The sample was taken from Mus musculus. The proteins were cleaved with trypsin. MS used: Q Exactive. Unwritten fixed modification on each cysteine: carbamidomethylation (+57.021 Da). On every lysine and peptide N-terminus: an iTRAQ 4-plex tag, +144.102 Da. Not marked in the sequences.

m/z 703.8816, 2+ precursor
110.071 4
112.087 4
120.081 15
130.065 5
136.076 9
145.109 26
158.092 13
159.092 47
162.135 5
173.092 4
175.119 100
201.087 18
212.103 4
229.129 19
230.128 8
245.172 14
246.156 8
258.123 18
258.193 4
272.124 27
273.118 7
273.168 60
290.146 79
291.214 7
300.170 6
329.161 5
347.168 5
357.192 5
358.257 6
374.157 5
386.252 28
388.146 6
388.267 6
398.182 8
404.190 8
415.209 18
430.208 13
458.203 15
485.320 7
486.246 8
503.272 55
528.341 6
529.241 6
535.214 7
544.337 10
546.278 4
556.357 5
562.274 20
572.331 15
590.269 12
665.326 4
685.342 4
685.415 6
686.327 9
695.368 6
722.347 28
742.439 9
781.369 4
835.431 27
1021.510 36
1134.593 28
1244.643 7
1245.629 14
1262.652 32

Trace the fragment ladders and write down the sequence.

Precursor m/z = 703.8816, charge = 2+, neutral mass = 1405.749 Da.

y ladder, starting at 19.018 for water plus a proton, read from the C-terminus:
y1 175.119: +156.101 = R
y2 290.146: +115.027 = D
y(n) 665.326: +375.180 = unidentified residues
y(n) 722.347: +57.021 = G
y(n) 835.431: +113.084 = L/I
y(n) 1021.510: +186.079 = W
y(n) 1134.593: +113.083 = L/I
Between the last y ion and the whole peptide (MH+): 272.16 = Q with the terminal +144.10

b-ion ladder, read starting at the N-terminus, from a single proton (1.007):
b1 273.168: +272.161 = Q with the terminal +144.10
b2 386.252: +113.084 = L/I
b3 572.331: +186.079 = W
b4 685.415: +113.084 = L/I
b5 742.439: +57.024 = G

Putting the steps together: QLWLG<gap 375.180>DR. This is not a full sequence. I and L are not distinguished.

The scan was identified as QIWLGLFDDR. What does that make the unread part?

375.180: LFD, 375.179 by calculation
Calculated mass 1405.748 Da; observed 1405.749 Da.

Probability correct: 0.99
Ion assignments:
y1	175.119
y2	290.146
b1	273.168
W immonium	159.092
y8	1021.510
y9	1134.593
b2	386.252
y6	722.347
y7	835.431
cleaved tag	145.109
F immonium	120.081
b3	572.331
a1	245.172
y1-17	158.092
a3	544.337
b5	742.439
y4-17	535.214
y2-17	273.118
precursor-17^2	695.368
y3-17	388.146
a2	358.257
b4	685.415
internal IW	300.170
internal WLG	357.192
R-17 immonium	112.087
y5	665.326